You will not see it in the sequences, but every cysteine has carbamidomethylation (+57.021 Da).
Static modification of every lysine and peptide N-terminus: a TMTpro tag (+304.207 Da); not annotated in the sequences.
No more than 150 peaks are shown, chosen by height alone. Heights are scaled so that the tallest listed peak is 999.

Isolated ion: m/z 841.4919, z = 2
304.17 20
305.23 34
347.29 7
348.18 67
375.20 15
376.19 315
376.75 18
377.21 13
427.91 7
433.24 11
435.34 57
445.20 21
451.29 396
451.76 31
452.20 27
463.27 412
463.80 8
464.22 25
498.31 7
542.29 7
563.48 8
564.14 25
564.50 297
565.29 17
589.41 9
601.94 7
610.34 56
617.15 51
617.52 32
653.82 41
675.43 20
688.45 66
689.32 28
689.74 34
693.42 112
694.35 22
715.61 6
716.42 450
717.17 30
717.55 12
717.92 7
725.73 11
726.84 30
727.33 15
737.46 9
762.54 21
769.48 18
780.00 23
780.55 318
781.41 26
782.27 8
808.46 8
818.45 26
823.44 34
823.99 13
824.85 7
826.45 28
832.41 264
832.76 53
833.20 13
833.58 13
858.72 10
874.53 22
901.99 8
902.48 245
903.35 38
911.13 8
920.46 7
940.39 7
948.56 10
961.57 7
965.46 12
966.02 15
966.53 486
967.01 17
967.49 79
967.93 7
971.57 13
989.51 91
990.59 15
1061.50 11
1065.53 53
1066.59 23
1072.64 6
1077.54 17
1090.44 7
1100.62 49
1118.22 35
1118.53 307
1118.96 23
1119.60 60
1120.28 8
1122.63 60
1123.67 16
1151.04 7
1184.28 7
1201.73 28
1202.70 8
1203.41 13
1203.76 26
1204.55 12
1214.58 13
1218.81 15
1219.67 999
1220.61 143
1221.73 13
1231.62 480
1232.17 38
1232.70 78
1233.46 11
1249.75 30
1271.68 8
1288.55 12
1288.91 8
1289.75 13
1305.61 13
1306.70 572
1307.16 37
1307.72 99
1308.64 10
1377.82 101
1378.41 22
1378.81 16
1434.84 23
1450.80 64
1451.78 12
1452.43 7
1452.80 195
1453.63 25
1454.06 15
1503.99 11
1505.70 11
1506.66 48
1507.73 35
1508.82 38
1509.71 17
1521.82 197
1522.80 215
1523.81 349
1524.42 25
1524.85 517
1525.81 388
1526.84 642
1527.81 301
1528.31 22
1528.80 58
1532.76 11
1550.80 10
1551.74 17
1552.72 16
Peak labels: a1 at 348.18, b1 at 376.19, a2 at 435.34, b2-H2O at 445.20, y1 at 451.29, b2 at 463.27, y2 at 564.50, y8^2 at 610.34, y9^2 at 653.82, y3-H2O at 675.43, a5 at 688.45, y3 at 693.42, y3 M+1 at 694.35, b5 at 716.42, y4-H2O at 762.54, y4 at 780.55, y4 M+1 at 781.41, parent-H2O^2 at 832.41, a6 at 874.53, b6 at 902.48, b6 M+1 at 903.35, y5 at 966.53, b7 at 989.51, b7 M+1 at 990.59, y6 at 1065.53, y6 M+1 at 1066.59, b8-H2O at 1100.62, b8 at 1118.53, y7 at 1122.63, y7 M+1 at 1123.67, y8-H2O at 1201.73, y8 at 1219.67, y8 M+1 at 1220.61, b9 at 1231.62, y9 at 1306.70
Match: ASPGVWSEIK 0.99
Error: -0.2 ppm
Share of listed intensity explained: 57%
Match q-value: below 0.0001
Protein match: ThiJ/PfpI family protein (KY5_7926c, A0A291QN69)

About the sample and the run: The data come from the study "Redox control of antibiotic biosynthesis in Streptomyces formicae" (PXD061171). Material from Streptomyces formicae was analysed. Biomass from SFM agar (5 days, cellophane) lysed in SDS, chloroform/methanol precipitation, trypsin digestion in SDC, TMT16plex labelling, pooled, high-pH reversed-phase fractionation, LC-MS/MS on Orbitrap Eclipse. The sample: material: whole-cell biomass; medium: SFM agar; time: 5 days growth. Digestion was done with trypsin. Data were collected with CID fragmentation on Orbitrap Eclipse. Low-resolution MS/MS; allow 0.5 m/z on fragment masses.